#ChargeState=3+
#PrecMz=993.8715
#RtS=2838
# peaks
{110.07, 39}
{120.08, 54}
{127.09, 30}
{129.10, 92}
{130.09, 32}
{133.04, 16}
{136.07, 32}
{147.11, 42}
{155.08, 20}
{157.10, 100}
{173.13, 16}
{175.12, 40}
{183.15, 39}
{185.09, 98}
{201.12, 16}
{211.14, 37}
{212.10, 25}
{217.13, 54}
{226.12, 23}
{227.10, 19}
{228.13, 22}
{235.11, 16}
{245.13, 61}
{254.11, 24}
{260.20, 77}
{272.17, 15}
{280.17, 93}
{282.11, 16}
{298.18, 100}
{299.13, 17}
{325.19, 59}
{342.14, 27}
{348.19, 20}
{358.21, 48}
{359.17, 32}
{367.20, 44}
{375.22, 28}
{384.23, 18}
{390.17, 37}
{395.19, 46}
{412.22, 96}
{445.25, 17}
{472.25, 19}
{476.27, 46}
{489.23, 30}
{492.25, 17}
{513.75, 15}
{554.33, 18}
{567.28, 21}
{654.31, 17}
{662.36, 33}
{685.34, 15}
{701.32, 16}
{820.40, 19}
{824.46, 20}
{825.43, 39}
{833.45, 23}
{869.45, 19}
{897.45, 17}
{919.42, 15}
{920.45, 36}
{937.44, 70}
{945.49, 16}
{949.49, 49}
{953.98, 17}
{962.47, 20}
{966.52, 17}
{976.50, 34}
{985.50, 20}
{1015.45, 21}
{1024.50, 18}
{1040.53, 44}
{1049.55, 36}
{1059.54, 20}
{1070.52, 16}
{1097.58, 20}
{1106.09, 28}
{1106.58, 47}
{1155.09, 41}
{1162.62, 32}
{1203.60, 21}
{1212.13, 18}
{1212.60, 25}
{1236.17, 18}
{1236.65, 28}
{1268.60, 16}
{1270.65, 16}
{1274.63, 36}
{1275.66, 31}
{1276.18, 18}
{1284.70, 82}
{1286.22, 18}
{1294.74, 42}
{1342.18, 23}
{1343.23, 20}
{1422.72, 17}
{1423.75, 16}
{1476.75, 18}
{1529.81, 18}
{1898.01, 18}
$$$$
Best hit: SPLNPFLLTVPRIQEPHSQYSVTDLK
Confidence in the match: 99%
Modified residues: none; Molecular formula: C136H215N35O40; Explained intensity: 61%; Backbone bonds with an ion: 16 of 25; Precursor neutral mass: 2978.593 Da
Peak annotations:
  110.07 immonium H
  120.08 immonium F
  129.10 y1-18
  130.09 y1-17
  136.07 immonium Y
  147.11 y1
  157.10 a2
  173.13 int TV-28
  183.15 int PL-28
  185.09 b2
  201.12 int TV
  211.14 int PL
  212.10 int NP
  217.13 int PF-28
  227.10 int EP
  228.13 int LN
  245.13 int PF
  260.20 y2
  280.17 b3-18
  298.18 b3
  325.19 int PLN
  358.21 int PFL
  359.17 int NPF
  375.22 y3
  384.23 a4
  395.19 b4-17
  412.22 b4
  472.25 int LNPF
  476.27 y4
  492.25 b5-17
  662.36 y6
  825.43 y7
  949.49 y16^2
  966.52 b9-17
  1040.53 y9
  1049.55 y18^2
  1097.58 y19-17^2
  1106.09 y19^2
  1106.58 y19^2 M+1
  1162.62 y20^2
  1236.17 y21^2
  1274.63 y11
  1276.18 y22-17^2
  1284.70 y22^2
  1898.01 y16

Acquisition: Sample conditions: run type: standard. MS2 fragmentation method: HCD. Source: synthetic peptides.